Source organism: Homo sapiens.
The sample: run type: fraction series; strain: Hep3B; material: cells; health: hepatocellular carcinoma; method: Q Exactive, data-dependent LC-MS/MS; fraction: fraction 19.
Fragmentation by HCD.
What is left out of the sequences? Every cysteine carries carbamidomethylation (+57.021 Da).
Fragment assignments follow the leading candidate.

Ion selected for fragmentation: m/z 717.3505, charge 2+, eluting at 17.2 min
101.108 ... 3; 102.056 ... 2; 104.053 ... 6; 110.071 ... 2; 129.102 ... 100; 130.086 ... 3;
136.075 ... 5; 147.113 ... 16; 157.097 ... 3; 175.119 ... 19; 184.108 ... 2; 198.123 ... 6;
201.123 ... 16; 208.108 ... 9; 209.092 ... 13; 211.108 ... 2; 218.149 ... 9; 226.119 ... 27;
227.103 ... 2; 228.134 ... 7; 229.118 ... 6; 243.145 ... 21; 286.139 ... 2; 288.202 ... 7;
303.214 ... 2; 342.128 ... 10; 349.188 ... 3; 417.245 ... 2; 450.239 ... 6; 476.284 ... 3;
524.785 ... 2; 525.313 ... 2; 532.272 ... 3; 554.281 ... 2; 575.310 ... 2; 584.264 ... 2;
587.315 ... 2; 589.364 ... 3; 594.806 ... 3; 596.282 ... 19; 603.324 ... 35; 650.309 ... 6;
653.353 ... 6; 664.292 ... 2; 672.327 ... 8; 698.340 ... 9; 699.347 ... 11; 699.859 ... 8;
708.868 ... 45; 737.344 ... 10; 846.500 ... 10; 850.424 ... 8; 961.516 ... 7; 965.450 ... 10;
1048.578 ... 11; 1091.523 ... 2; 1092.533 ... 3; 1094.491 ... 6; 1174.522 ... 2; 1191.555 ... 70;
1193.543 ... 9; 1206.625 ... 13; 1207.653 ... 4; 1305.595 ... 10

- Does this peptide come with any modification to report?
  None.

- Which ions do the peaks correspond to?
  * 147.113 = y1 +K
* 218.149 = y2 +A
* 349.188 = y3 +M
* 450.239 = y4 +T
* 650.309 = y6 +AE
* 737.344 = y7 +S
* 850.424 = y8 +L
* 965.450 = y9 +D
* 1094.491 = y10 +E
* 1191.555 = y11 +P
* 596.282 = y11^2
* 1305.595 = y12 +N
* 243.145 = b2 +KN
* 584.264 = b5 +PED
* 129.102 = y1-18
* 130.086 = y1-17
* 201.123 = y2-17
* 1174.522 = y11-17
* 226.119 = b2-17
* 101.108 = a1
* 342.128 = int. PED
* 102.056 = immonium E
* 104.053 = immonium M

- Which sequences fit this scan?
  KNPEDLSAETMAK (0.99)

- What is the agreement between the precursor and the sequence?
  Error in ppm: -0.2 (calculated m/z 717.3507).